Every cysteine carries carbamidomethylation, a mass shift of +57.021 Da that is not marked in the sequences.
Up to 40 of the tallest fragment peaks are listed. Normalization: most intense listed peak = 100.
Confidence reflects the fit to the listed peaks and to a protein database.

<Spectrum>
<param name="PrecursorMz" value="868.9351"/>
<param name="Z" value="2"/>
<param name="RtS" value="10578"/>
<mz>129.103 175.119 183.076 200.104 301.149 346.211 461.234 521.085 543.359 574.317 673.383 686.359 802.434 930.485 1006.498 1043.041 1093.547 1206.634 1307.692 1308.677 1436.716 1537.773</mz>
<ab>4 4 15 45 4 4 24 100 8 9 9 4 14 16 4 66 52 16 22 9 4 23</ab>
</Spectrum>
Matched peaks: y9 at 1093.547, b2 at 200.104, y4 at 461.234, y13 at 1537.773, y11 at 1307.692, y8 at 930.485, y10 at 1206.634, b2-NH3 at 183.076, y7 at 802.434, y5 at 574.317, y6 at 673.383, y3 at 346.211, b3 at 301.149, y12 at 1436.716, y1-H2O at 129.103
Candidate: AQTETLYQEVLDAQK (secure, 99%)
Formula: C75H121N19O28
Calculated monoisotopic mass: 1735.8628 Da
Bonds covered: 11 of 14
Taxon: Pseudomonas putida
Neutral mass: 1735.856 Da
Stretches of unproven order: A1-Q2, A13-K15

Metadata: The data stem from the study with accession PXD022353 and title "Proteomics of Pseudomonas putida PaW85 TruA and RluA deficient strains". Material from Pseudomonas putida KT2440 was analysed. Conditions of this sample: strain: PaW85 (KT2440 isogenic); material: whole cells; genotype: truA deletion; medium: M9 glucose + casamino acids; time: mid-log phase. Peptides were produced with trypsin as the protease. Acquisition was done on LTQ Orbitrap XL.